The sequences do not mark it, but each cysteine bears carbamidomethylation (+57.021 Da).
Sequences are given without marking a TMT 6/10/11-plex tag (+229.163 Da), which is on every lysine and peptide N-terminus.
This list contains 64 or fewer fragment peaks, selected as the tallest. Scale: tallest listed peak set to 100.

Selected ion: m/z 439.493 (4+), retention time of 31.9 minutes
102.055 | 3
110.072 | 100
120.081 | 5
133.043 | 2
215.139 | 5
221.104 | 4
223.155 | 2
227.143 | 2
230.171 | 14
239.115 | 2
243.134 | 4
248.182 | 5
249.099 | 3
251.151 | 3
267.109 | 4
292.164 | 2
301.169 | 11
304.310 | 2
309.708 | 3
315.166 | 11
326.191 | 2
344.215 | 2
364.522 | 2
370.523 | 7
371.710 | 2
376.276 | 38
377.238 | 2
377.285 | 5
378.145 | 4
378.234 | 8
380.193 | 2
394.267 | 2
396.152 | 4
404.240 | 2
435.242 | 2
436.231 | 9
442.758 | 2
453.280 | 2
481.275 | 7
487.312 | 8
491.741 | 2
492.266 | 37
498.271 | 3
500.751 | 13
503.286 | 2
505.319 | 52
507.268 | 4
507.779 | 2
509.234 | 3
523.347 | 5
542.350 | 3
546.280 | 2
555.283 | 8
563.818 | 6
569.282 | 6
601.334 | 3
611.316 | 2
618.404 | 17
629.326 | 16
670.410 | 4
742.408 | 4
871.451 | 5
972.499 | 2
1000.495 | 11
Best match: FDHLEEHLEK
Confidence in the match: near certain, 99%
Chemical formula: C74[13C]8H125N17[15N]2O23; Calculated mass: 1753.9405 Da; Explained intensity: 82%; Bonds covered: 9 of 9; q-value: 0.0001; Organism: Rattus norvegicus; Observed mass: 1753.943 Da; Stretches of unproven order: none
Peaks accounted for:
102.055 | 3 = E immonium
110.072 | 100 = H immonium
120.081 | 5 = F immonium
133.043 | 2 = ?
215.139 | 5 = internal-LE-CO
221.104 | 4 = ?
223.155 | 2 = internal-HL-CO
227.143 | 2 = ?
230.171 | 14 = whole tag
239.115 | 2 = internal-EH-CO
243.134 | 4 = internal-LE
248.182 | 5 = ?
249.099 | 3 = internal-EH-H2O
251.151 | 3 = internal-HL
267.109 | 4 = internal-EH
292.164 | 2 = ?
301.169 | 11 = ?
304.310 | 2 = ?
309.708 | 3 = y3++
315.166 | 11 = b3++
326.191 | 2 = ?
344.215 | 2 = ?
364.522 | 2 = ?
370.523 | 7 = ?
371.710 | 2 = b4++
376.276 | 38 = y1+
377.238 | 2 = b1+
377.285 | 5 = ?
378.145 | 4 = ?
378.234 | 8 = y4++
380.193 | 2 = internal-HLE
394.267 | 2 = ?
396.152 | 4 = internal-EEH
404.240 | 2 = ?
435.242 | 2 = precursor-NH3++++
436.231 | 9 = b5++
442.758 | 2 = y5++
453.280 | 2 = ?
481.275 | 7 = ?
487.312 | 8 = y2-H2O+
491.741 | 2 = b6-H2O++
492.266 | 37 = b2+
498.271 | 3 = y6-H2O++
500.751 | 13 = b6++
503.286 | 2 = ?
505.319 | 52 = y2+
507.268 | 4 = ?
507.779 | 2 = ?
509.234 | 3 = internal-HLEE
523.347 | 5 = ?
542.350 | 3 = ?
546.280 | 2 = ?
555.283 | 8 = ?
563.818 | 6 = y7++
569.282 | 6 = b7++
601.334 | 3 = a3+
611.316 | 2 = b3-H2O+
618.404 | 17 = y3+
629.326 | 16 = b3+
670.410 | 4 = ?
742.408 | 4 = b4+
871.451 | 5 = b5+
972.499 | 2 = a6+
1000.495 | 11 = b6+

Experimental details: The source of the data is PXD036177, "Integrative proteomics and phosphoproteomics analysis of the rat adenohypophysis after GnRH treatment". The sample was taken from Rattus norvegicus. Recorded for this sample: material: adenohypophysis; multiplexed conditions: negative control and GnRH (gonadorelin) treated. Proteins were digested with trypsin. Tandem mass spectra were obtained on Q Exactive HF by means of HCD fragmentation.